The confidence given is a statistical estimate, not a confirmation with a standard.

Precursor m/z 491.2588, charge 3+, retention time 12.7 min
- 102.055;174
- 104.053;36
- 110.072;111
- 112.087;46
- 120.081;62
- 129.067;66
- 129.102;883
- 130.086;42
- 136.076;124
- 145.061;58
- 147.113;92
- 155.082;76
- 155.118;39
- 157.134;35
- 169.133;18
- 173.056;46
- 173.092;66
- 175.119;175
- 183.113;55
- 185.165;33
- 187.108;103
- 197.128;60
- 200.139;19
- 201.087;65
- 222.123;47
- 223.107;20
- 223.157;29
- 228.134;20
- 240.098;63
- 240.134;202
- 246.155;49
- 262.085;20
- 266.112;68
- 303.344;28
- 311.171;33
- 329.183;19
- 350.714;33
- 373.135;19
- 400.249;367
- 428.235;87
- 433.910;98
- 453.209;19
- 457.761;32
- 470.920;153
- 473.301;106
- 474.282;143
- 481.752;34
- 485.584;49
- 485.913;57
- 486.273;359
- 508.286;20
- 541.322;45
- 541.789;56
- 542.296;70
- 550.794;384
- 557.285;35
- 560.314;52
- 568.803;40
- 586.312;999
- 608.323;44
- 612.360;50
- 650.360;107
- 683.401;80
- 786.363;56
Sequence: (carb)-EKAEGDVAALNRR (prob. 45%); EK(carb)AEGDVAALNRR (prob. 40%); anything else (prob. 15%)
Positional isomers that this scan does not fully resolve.
Organism: Homo sapiens
Fragment annotation for the leading candidate:
  175.119 y1
  350.714 y6^2
  400.249 y7^2
  457.761 y8^2
  486.273 y9^2
  550.794 y10^2
  586.312 y11^2
  650.360 y12^2
  433.910 y12^3
  173.056 b1
  428.235 y3-17
  541.322 y4-17
  612.360 y5-17
  683.401 y6-17
  541.789 y10-18^2
  145.061 a1
  485.584 p-17^3
  173.092 internal AE-28
  200.139 internal KA
  201.087 internal AE
  228.134 internal LN
  311.171 internal KAE-18
  329.183 internal KAE
  373.135 internal AEGD
  102.055 Imm-E
  112.087 Imm-R-17
  542.296 y10-18^2+i

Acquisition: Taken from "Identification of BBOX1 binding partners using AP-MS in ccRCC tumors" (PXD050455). Sample organism: Homo sapiens. Conditions of this sample: material: cell-derived xenograft tumor; extract: HA-agarose immunoprecipitate, tryptic digest. Enzyme: trypsin. Peptides were fragmented with HCD and the spectra were recorded on Q Exactive HF.